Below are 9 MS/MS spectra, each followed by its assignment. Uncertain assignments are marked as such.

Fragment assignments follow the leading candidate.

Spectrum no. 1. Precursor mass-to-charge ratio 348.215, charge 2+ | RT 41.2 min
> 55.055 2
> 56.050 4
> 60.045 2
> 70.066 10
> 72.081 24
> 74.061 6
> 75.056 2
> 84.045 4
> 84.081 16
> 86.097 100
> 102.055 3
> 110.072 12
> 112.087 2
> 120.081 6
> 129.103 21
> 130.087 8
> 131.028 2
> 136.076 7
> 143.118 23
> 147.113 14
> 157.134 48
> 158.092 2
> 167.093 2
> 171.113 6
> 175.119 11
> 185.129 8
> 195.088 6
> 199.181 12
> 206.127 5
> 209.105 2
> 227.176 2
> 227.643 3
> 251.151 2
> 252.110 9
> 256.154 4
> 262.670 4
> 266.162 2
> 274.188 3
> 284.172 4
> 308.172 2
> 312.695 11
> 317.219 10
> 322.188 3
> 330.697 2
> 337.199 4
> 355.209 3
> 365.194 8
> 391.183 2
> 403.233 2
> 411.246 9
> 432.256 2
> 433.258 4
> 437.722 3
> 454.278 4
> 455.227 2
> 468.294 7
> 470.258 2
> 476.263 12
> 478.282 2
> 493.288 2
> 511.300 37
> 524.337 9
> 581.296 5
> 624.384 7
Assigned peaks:
147.113	y1 +K
317.219	y3 +GL
454.278	y4 +H
227.643	y4^2
511.300	y5 +G
256.154	y5^2
624.384	y6 +L
312.695	y6^2
185.129	b2 +AL
129.103	y1-H2O
130.087	y1-NH3
157.134	a2
143.118	int LG-CO
167.093	int GH-CO
171.113	int LG
195.088	int GH
252.110	int GHG
308.172	int LGH
365.194	int LGHG
84.081	imm. K-NH3
86.097	imm. L/I
110.072	imm. H
What it could be: {"ALGHGLK": "probable"}
Explained intensity: 65%; Specificity: one end was not made by the enzyme

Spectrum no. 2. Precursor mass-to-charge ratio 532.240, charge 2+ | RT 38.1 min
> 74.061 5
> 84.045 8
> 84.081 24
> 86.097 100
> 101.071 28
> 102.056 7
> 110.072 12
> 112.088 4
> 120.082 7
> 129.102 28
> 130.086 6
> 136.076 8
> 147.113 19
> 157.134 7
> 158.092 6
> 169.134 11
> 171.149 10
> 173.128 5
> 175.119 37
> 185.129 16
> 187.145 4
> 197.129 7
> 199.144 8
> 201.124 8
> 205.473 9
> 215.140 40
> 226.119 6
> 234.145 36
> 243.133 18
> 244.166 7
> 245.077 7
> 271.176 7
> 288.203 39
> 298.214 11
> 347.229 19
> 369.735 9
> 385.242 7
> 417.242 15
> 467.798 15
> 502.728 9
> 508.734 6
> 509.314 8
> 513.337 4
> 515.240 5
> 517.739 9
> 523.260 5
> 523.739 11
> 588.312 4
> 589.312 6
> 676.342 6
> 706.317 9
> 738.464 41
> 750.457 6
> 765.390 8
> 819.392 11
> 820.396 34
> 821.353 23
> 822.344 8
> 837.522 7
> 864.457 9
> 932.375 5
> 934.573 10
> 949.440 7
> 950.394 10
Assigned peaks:
175.119	y1 +R
706.317	y5
821.353	y6 +D
950.394	y7 +E
243.133	b2 +IE
158.092	y1-NH3
932.375	y7-H2O
215.140	a2
84.045	imm. E-H2O
86.097	imm. L/I
102.056	imm. E
112.088	imm. R-NH3
What it could be: {"IEDEEC(+71.04)VR": "possible"}

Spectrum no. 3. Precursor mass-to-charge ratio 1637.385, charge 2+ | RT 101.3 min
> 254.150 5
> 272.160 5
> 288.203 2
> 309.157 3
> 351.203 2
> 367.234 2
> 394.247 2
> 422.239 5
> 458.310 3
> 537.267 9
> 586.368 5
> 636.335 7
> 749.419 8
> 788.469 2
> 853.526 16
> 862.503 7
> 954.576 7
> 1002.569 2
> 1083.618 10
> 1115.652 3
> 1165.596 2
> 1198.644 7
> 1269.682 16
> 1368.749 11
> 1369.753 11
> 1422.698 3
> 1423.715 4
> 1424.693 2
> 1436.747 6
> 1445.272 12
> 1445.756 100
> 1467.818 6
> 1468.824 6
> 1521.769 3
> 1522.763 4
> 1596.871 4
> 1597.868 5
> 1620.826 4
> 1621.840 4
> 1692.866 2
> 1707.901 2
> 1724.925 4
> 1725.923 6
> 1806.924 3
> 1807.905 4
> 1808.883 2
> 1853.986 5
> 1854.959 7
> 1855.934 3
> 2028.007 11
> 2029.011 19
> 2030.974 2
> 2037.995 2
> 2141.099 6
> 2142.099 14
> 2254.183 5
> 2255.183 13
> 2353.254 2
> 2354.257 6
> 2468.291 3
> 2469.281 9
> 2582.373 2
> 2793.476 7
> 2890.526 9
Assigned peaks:
288.203	y2 +LR
458.310	y4 +AV
586.368	y5 +Q
853.526	y8 +PAV
954.576	y9 +T
1083.618	y10 +E
1198.644	y11 +D
1269.682	y12 +A
1368.749	y13 +V
1467.818	y14 +V
1596.871	y15 +E
1724.925	y16 +Q
2028.007	y18 +C(+71.04)E
2141.099	y19 +L
2254.183	y20 +L
2353.254	y21 +V
2468.291	y22 +D
1445.272	y26^2
272.160	b3 +ALS
1806.924	b16
1707.901	y16-NH3
1436.747	y26-NH3^2
254.150	b3-H2O
367.234	b4-H2O
788.469	b8-H2O
1002.569	b10-H2O
1115.652	b11-H2O
309.157	int PPN
422.239	int IPPN
537.267	int PPNID
636.335	int PPNIDV
1369.753	y13 isotope
1468.824	y14 isotope
1597.868	y15 isotope
1725.923	y16 isotope
2029.011	y18 isotope
2142.099	y19 isotope
2354.257	y21 isotope
What it could be: {"ALSIPPNIDVLLC(+71.04)EQEVVADETPAVQAVLR": "likely"}

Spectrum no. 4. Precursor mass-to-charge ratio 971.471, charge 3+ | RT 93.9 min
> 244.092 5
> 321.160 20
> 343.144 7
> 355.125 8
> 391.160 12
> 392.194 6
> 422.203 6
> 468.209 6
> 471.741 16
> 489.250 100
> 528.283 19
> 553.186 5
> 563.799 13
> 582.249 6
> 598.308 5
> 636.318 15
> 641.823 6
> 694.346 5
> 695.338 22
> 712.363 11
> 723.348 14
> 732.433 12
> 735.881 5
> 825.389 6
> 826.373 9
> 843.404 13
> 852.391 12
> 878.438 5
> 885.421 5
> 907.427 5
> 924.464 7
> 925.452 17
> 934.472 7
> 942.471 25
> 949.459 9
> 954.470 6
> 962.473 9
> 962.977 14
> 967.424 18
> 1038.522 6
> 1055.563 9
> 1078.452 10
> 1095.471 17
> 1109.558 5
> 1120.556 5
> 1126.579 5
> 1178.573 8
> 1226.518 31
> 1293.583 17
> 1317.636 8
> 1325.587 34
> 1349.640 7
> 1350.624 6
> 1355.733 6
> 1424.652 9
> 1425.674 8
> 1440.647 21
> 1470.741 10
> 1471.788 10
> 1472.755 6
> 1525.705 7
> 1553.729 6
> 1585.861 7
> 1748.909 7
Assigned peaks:
321.160	y2 +C(+71.04)K
392.194	y3 +A
489.250	y4 +P
636.318	y5 +F
723.348	y6 +S
852.391	y7 +E
967.424	y8 +D
1095.471	y9 +Q
1226.518	y10 +M
1325.587	y11 +V
1424.652	y12 +V
1525.705	y13 +T
712.363	b6
843.404	b7 +M
942.471	b8 +V
1055.563	b9 +L
1126.579	b10 +A
1078.452	y9-NH3
355.125	b3-NH3
468.209	b4-NH3
582.249	b5-NH3
694.346	b6-H2O
695.338	b6-NH3
825.389	b7-H2O
826.373	b7-NH3
924.464	b8-H2O
925.452	b8-NH3
1038.522	b9-NH3
1109.558	b10-NH3
1470.741	b14-H2O
244.092	int QD
343.144	int PAC(+71.04)
What it could be: {"QQDLNIMVLASSSTVVMQDESFPAC(+71.04)K": "likely"}

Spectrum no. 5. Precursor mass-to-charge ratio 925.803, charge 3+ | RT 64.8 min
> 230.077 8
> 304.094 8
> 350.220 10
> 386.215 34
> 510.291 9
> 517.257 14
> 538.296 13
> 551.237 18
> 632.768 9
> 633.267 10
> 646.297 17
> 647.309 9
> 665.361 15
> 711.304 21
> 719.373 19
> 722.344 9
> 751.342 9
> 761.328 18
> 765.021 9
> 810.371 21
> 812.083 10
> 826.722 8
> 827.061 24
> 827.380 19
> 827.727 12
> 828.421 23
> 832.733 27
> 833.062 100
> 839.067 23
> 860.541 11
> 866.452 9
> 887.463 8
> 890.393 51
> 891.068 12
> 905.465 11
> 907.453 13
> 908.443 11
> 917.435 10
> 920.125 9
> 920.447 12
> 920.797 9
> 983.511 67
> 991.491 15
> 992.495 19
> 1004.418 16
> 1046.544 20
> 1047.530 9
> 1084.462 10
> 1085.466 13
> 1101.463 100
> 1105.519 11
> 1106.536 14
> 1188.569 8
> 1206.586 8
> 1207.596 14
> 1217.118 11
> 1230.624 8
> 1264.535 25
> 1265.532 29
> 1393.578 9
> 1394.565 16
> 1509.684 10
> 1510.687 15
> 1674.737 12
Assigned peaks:
538.296	y4
1207.596	y10
866.452	y15^2
983.511	y17^2 +PH
1217.118	y22^2
230.077	b2 +NN(+0.98)
711.304	b7
810.371	b8 +V
890.393	b9-NH3
920.125	precursor-NH3^3
What it could be: {"NN(+0.98)ISSGHVPHGPLTRPSEQLDYLSR": "possible", "N(+0.98)NISSGHVPHGPLTRPSEQLDYLSR": "unlikely"}

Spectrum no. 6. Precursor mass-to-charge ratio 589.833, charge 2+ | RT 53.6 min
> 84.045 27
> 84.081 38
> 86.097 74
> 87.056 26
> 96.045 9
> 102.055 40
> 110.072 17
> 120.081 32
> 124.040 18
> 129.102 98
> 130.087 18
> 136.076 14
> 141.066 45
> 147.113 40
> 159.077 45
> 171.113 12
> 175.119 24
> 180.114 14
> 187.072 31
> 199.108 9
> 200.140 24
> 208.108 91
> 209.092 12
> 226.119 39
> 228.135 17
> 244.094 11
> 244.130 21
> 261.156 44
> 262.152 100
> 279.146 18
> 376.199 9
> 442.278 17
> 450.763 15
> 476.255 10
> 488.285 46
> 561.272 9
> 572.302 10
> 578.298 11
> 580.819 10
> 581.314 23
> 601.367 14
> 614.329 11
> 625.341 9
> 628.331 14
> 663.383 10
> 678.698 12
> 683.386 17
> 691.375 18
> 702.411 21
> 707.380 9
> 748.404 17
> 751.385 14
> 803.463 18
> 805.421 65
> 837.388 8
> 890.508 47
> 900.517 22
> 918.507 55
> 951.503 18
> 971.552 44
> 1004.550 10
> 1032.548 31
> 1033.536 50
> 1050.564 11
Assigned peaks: none made
What it could be: no peptide assigned

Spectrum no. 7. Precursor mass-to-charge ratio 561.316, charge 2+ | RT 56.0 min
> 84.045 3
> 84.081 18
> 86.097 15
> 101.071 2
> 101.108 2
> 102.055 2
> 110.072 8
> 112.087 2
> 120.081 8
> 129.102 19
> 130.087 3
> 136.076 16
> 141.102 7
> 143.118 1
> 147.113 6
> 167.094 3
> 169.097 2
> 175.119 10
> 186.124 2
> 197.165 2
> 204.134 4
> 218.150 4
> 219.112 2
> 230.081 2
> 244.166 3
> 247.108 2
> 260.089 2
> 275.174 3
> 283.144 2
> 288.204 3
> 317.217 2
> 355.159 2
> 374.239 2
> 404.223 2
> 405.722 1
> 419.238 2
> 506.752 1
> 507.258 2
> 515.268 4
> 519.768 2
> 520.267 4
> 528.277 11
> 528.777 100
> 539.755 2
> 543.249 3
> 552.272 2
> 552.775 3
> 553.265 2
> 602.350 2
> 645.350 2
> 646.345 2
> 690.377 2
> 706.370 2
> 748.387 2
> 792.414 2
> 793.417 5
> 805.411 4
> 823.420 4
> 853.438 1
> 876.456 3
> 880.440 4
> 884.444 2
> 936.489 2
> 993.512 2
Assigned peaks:
147.113	y1 +K
218.150	y2 +A
317.217	y3 +V
602.350	y5 +ID(+57.02)
880.440	y7 +YD
993.512	y8 +L
520.267	b4
805.411	b6 +ID(+57.02)
129.102	y1-H2O
130.087	y1-NH3
101.108	a1
84.081	imm. K-NH3
86.097	imm. L/I
136.076	imm. Y
What it could be: {"KLYDID(+57.02)VAK": "unlikely", "(+57.02)-KLYDIDVAK": "unlikely", "K(+57.02)LYDIDVAK": "unlikely"}

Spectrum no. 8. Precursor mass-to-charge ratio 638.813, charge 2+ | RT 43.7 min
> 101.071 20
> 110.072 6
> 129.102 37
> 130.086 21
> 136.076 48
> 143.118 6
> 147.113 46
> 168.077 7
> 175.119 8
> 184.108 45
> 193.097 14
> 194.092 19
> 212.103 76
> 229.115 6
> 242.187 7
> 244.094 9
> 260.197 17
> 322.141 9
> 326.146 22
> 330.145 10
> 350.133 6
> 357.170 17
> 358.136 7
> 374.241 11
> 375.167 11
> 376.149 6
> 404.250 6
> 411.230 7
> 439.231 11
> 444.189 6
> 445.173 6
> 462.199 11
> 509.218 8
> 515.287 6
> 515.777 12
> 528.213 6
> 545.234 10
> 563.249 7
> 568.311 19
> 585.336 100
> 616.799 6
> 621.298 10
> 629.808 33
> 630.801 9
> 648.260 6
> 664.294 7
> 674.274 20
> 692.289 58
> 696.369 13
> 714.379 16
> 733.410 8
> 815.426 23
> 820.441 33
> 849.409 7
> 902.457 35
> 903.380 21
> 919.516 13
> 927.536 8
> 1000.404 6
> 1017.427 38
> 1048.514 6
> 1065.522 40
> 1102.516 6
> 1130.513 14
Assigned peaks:
147.113	y1 +K
260.197	y2 +L
374.241	y3 +N
585.336	y5 +PN
714.379	y6 +E
815.426	y7 +T
902.457	y8 +S
1065.522	y9 +Y
212.103	b2 +QT(-18.01)
375.167	b3 +Y
462.199	b4 +S
563.249	b5 +T
692.289	b6 +E
903.380	b8 +PN
1017.427	b9 +N
1130.513	b10 +L
129.102	y1-H2O
130.086	y1-NH3
242.187	y2-H2O
568.311	y5-NH3
696.369	y6-H2O
194.092	b2-H2O
358.136	b3-NH3
444.189	b4-H2O
445.173	b4-NH3
545.234	b5-H2O
674.274	b6-H2O
1000.404	b9-NH3
101.071	a1
184.108	a2
664.294	a6
1102.516	a10
629.808	precursor-H2O^2
326.146	int PNN
439.231	int PNNL
136.076	imm. Y
What it could be: {"QT(-18.01)YSTEPNNLK": "probable"}
Explained intensity: 78%

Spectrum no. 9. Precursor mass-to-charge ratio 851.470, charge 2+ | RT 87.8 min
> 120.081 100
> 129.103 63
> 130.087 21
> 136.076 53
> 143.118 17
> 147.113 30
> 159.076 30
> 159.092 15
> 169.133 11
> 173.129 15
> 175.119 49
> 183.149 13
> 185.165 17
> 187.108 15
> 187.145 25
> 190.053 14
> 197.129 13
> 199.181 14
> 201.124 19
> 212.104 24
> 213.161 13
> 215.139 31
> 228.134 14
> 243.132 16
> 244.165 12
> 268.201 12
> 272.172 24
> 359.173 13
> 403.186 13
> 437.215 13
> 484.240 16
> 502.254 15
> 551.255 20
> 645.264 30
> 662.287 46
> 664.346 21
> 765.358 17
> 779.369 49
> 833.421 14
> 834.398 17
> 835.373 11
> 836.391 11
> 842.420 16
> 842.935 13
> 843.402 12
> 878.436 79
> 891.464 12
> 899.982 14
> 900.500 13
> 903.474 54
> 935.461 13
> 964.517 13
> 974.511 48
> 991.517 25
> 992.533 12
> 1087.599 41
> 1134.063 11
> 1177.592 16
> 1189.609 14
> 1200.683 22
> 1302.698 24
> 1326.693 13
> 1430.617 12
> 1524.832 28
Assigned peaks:
175.119	y1 +R
903.474	y8
974.511	y9 +A
1087.599	y10 +I
1200.683	y11 +I
187.108	b2 +SV
403.186	b4 +TD
502.254	b5 +V
484.240	b5-H2O
What it could be: {"SVTDVIIAPLC(+71.04)TSVGR": "unlikely"}

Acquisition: The biological material was derived from Homo sapiens. Conditions of this sample: material: anti-Flag immunoprecipitate from whole-cell lysate; extract: Flag affinity pull-down, SDS-PAGE gel bands. Peptides were generated by digestion with trypsin. The instrument in this experiment was Q Exactive HF; ions were fragmented by HCD.